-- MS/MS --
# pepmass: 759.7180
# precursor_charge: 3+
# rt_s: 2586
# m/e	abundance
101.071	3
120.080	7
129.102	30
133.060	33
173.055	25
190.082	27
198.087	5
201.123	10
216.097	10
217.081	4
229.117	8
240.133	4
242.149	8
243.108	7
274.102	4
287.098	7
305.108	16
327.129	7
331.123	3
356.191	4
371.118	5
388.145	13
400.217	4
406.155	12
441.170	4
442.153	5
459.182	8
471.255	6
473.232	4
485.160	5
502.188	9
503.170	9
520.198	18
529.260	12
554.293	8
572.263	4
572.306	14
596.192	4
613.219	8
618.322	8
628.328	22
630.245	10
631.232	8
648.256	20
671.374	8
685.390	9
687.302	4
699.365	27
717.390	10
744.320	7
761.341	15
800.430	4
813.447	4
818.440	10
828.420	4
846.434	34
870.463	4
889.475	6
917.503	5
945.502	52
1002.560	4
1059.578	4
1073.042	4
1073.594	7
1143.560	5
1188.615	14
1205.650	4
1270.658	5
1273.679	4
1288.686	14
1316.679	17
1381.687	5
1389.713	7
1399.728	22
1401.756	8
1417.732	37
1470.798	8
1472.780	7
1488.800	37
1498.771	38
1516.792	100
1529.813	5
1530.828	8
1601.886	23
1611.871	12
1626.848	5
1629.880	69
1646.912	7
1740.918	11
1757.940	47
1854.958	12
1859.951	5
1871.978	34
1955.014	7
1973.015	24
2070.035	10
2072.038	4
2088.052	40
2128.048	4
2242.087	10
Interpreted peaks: 133.060 y1, 190.082 y2, 305.108 y3, 406.155 y4, 520.198 y5, 648.256 y6, 761.341 y7, 229.117 b2, 529.260 b5, 628.328 b6, 699.365 b7, 846.434 b8, 945.502 b9, 1073.594 b10, 1188.615 b11, 1316.679 b12, 1417.732 b13, 1516.792 b14, 1629.880 b15, 1757.940 b16, 1871.978 b17, 1973.015 b18, 2088.052 b19, 1073.042 b20 2+, 173.055 y2-NH3, 287.098 y3-H2O, 388.145 y4-H2O, 502.188 y5-H2O, 503.170 y5-NH3, 630.245 y6-H2O, 631.232 y6-NH3, 744.320 y7-NH3, 828.420 b8-H2O, 1399.728 b13-H2O, 1611.871 b15-H2O, 1740.918 b16-NH3, 870.463 b16-H2O 2+, 1854.958 b17-NH3, 1955.014 b18-H2O, 2070.035 b19-H2O, 2128.048 b20-NH3, 201.123 a2, 671.374 a7, 818.440 a8, 917.503 a9, 1288.686 a12, 1488.800 a14, 1601.886 a15, 198.087 NT-H2O internal, 216.097 NT internal, 217.081 TD internal, 242.149 IQ internal, 243.108 QN internal, 274.102 TDG internal, 331.123 NTD internal, 356.191 IQN internal, 400.217 KGDV internal, 459.182 QNTD internal, 471.255 VKDQ internal, 473.232 KDQT internal, 101.071 immonium Q, 120.080 immonium F
Possible identities: {"VEKGDVAFVKDQTVIQNTDGN": "confident, 99%"}
Modified residues: none | Formula: C97H157N27O36 | Theoretical neutral mass: 2276.1285 Da | Precursor mass error: +1.6 ppm | Matched intensity: 79% | Bonds covered: 17 of 20 | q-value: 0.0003 | Protein match: Serotransferrin (TF, Q29443) | Residues: 551-571 | Precursor neutral mass: 2276.132 Da | Order not shown by the fragments: V1-E2, K3-D5

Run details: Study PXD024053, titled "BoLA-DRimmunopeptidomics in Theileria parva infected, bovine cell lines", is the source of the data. Organism of origin: Bos taurus. Note that the peptides were measured with no protease digestion.